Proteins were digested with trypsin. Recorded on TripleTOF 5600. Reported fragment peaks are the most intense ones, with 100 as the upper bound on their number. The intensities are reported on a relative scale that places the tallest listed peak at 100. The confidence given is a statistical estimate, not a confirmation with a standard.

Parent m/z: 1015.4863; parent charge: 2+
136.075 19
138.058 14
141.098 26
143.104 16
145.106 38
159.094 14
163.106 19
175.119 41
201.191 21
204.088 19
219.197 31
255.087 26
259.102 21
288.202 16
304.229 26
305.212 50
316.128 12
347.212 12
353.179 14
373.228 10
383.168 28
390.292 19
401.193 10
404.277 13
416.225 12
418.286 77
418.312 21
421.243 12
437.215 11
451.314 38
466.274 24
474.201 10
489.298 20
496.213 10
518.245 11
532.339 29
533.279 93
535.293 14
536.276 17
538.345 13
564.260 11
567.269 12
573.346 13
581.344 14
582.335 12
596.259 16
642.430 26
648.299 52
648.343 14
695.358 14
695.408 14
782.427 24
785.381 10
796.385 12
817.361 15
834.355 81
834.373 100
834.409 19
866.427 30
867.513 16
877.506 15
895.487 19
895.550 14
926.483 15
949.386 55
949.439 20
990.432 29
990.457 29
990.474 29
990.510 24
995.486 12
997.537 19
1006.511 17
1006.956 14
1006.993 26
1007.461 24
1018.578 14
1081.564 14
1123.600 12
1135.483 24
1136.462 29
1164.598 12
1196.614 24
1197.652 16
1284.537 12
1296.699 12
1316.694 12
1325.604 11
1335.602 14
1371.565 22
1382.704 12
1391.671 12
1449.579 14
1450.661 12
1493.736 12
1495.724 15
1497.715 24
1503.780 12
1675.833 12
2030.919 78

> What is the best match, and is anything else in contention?
[+304.2054]-IYNSLWN[+0.9840]ADDWATR
Match confidence: 98%

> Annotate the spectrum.
- y(7), 834.37
- y(4), 533.28
- y(8), 949.39
- y(5), 648.30
- cleaved tag, 305.21
- y(1), 175.12
- prec-NH3++, 1006.99
- b(7), 1196.61
- b(4), 782.43
- y(9), 1135.48
- b(10), 1497.72
- immonium Y, 136.08
- prec-H2O++, 1006.51
- y(7)-NH3, 817.36
- b(5)-H2O, 877.51
- y(11), 1335.60
- immonium W, 159.09
- b(3), 695.41
- b(9), 1382.70
- int(DWAT), 474.20

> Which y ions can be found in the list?
y1, y4, y5, y7, y8, y9 and y11.

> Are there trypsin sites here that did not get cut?
The peptide contains none.

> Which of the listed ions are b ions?
b3, b4, b7, b9 and b10.